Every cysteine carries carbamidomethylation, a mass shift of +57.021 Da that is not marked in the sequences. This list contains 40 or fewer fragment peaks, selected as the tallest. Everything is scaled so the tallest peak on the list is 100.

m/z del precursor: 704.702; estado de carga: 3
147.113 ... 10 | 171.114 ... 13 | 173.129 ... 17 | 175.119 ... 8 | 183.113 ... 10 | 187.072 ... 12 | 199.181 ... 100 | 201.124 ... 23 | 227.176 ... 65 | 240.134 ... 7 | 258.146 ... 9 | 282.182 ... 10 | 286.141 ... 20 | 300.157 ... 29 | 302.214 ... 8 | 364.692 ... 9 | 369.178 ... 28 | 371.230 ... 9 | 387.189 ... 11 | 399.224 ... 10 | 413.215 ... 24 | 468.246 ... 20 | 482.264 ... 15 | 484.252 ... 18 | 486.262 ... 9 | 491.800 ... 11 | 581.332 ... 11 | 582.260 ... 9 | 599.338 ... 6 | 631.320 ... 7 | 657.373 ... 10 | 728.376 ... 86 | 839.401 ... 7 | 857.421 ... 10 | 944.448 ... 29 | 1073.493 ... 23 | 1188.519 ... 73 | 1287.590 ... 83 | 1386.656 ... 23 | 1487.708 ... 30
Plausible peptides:
  ILIGE(me)VSVVDESEPFAHEK [65%]
Ions assigned:
* 147.113 = y1
* 413.215 = y3
* 484.252 = y4
* 631.320 = y5
* 728.376 = y6
* 364.692 = y6^2+
* 857.421 = y7
* 944.448 = y8
* 1073.493 = y9
* 1188.519 = y10
* 1287.590 = y11
* 1386.656 = y12
* 227.176 = b2
* 258.146 = y2-18
* 839.401 = y7-18
* 199.181 = a2
* 171.114 = internal IG
* 300.157 = internal GE(me)V
* 387.189 = internal GE(me)VS

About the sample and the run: Digest: trypsin. Fragmentation: HCD; instrument: Q Exactive HF.